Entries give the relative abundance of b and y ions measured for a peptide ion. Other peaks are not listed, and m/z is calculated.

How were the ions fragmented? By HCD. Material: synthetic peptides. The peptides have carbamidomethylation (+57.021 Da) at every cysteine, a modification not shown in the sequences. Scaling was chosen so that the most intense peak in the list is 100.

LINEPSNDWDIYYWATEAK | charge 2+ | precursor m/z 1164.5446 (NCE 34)
	147.11 : 62 (y1)
	218.15 : 37 (y2)
	227.18 : 94 (b2)
	341.22 : 59 (b3)
	448.24 : 59 (y4)
	519.28 : 52 (y5)
	705.36 : 96 (y6)
	868.42 : 100 (y7)

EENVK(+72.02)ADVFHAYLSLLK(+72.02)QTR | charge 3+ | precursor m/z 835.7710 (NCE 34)
	175.12 : 35 (y1)
	259.09 : 31 (b2)
	373.14 : 38 (b3)
	404.23 : 22 (y3)
	604.34 : 33 (y4)
	701.40 : 26 (y11 2+)
	717.43 : 39 (y5)
	774.93 : 12 (y12 2+)
	830.51 : 16 (y6)
	881.98 : 20 (y14 2+)
	917.54 : 59 (y7)
	1017.55 : 61 (y16 2+)
	1030.63 : 55 (y8)
	1193.69 : 80 (y9)
	1264.73 : 100 (y10)
	1401.78 : 42 (y11)
	1548.85 : 17 (y12)

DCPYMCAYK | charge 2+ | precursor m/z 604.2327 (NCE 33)
	147.11 : 100 (y1)
	276.06 : 17 (b2)
	310.18 : 13 (y2)
	381.21 : 15 (y3)
	466.70 : 10 (y7 2+)
	541.24 : 18 (y4)
	672.28 : 18 (y5)
	835.35 : 15 (y6)
	932.40 : 33 (y7)

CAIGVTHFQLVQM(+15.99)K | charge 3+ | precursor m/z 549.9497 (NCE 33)
	147.11 : 100 (y1)
	294.15 : 63 (y2)
	345.16 : 22 (b3)
	402.18 : 65 (b4)
	422.21 : 25 (y3)
	521.28 : 35 (y4)
	523.78 : 36 (y8 2+)
	574.30 : 40 (y9 2+)
	634.36 : 83 (y5)
	652.34 : 78 (y11 2+)
	708.89 : 74 (y12 2+)
	744.41 : 41 (y13 2+)
	909.49 : 54 (y7)
	1014.48 : 63 (b9)
	1046.55 : 19 (y8)

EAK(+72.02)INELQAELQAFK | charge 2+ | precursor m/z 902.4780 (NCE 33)
	147.11 : 19 (y1)
	201.09 : 6 (b2)
	294.18 : 11 (y2)
	365.22 : 16 (y3)
	401.20 : 100 (b3)
	493.28 : 18 (y4)
	514.29 : 5 (b4)
	606.36 : 24 (y5)
	735.40 : 9 (y6)
	757.37 : 4 (b6)
	802.44 : 4 (y13 2+)
	806.44 : 27 (y7)
	934.50 : 17 (y8)
	1047.58 : 19 (y9)
	1176.63 : 13 (y10)
	1290.67 : 36 (y11)
	1403.75 : 14 (y12)

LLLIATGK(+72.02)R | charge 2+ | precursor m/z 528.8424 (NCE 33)
	175.12 : 11 (y1)
	227.18 : 79 (b2)
	267.16 : 1 (y4 2+)
	340.26 : 24 (b3)
	375.24 : 1 (y2)
	432.26 : 12 (y3)
	453.34 : 1 (b4)
	533.30 : 28 (y4)
	604.34 : 100 (y5)
	717.43 : 68 (y6)
	830.51 : 74 (y7)
	943.59 : 8 (y8)

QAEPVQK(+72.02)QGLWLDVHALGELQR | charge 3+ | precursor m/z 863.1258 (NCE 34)
	175.12 : 47 (y1)
	200.10 : 53 (b2)
	303.18 : 8 (y2)
	329.15 : 48 (b3)
	416.26 : 16 (y3)
	462.26 : 37 (y8 2+)
	511.79 : 24 (y9 2+)
	545.30 : 11 (y4)
	602.33 : 62 (y5)
	625.85 : 12 (y11 2+)
	715.41 : 60 (y6)
	718.89 : 32 (y12 2+)
	786.45 : 100 (y7)
	803.94 : 30 (y14 2+)
	867.97 : 9 (y15 2+)
	923.51 : 85 (y8)
	968.03 : 24 (y16 2+)
	1022.57 : 43 (y9)
	1032.06 : 9 (y17 2+)
	1130.12 : 24 (y19 2+)
	1137.60 : 61 (y10)
	1250.69 : 64 (y11)
	1436.76 : 54 (y12)
	1606.87 : 29 (y14)
	1734.93 : 10 (y15)

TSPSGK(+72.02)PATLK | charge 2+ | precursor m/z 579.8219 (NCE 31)
	147.11 : 8 (y1)
	189.09 : 15 (b2)
	260.20 : 4 (y2)
	265.17 : 1 (y5 2+)
	286.14 : 1 (b3)
	361.24 : 2 (y3)
	373.17 : 1 (b4)
	393.74 : 1 (y7 2+)
	430.19 : 1 (b5)
	432.28 : 1 (y4)
	437.26 : 3 (y8 2+)
	450.23 : 1 (b9 2+)
	485.78 : 100 (y9 2+)
	529.30 : 3 (y10 2+)
	529.33 : 21 (y5)
	630.31 : 1 (b6)
	729.45 : 3 (y6)
	786.47 : 15 (y7)
	873.50 : 27 (y8)
	970.56 : 20 (y9)
	1057.59 : 1 (y10)

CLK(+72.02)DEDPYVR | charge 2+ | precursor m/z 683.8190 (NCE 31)
	175.12 : 14 (y1)
	274.12 : 1 (b2)
	274.19 : 3 (y2)
	437.25 : 3 (y3)
	534.30 : 100 (y4)
	547.26 : 8 (y8 2+)
	603.80 : 1 (y9 2+)
	649.33 : 5 (y5)
	778.37 : 15 (y6)
	893.40 : 52 (y7)
	1093.45 : 1 (b8)
	1093.52 : 43 (y8)
	1206.60 : 1 (y9)

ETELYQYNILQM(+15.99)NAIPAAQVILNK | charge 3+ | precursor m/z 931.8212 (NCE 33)
	147.11 : 13 (y1)
	231.10 : 5 (b2)
	261.16 : 11 (y2)
	360.14 : 15 (b3)
	374.24 : 5 (y3)
	473.22 : 4 (b4)
	477.29 : 10 (y9 2+)
	487.32 : 11 (y4)
	586.39 : 5 (y5)
	714.45 : 4 (y6)
	785.49 : 8 (y7)
	856.53 : 5 (y8)
	953.58 : 100 (y9)
	1066.66 : 11 (y10)
	1154.54 : 8 (b9)

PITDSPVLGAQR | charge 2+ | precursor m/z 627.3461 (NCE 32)
	175.12 : 36 (y1)
	211.14 : 58 (b2)
	303.18 : 2 (y2)
	312.19 : 20 (b3)
	370.72 : 4 (y7 2+)
	374.21 : 5 (y3)
	414.24 : 4 (y8 2+)
	427.22 : 20 (b4)
	431.24 : 12 (y4)
	514.25 : 11 (b5)
	544.32 : 13 (y5)
	578.82 : 1 (y11 2+)
	611.30 : 6 (b6)
	643.39 : 1 (y6)
	710.37 : 4 (b7)
	740.44 : 52 (y7)
	823.46 : 1 (b8)
	827.47 : 33 (y8)
	942.50 : 27 (y9)
	1043.55 : 100 (y10)
	1156.63 : 14 (y11)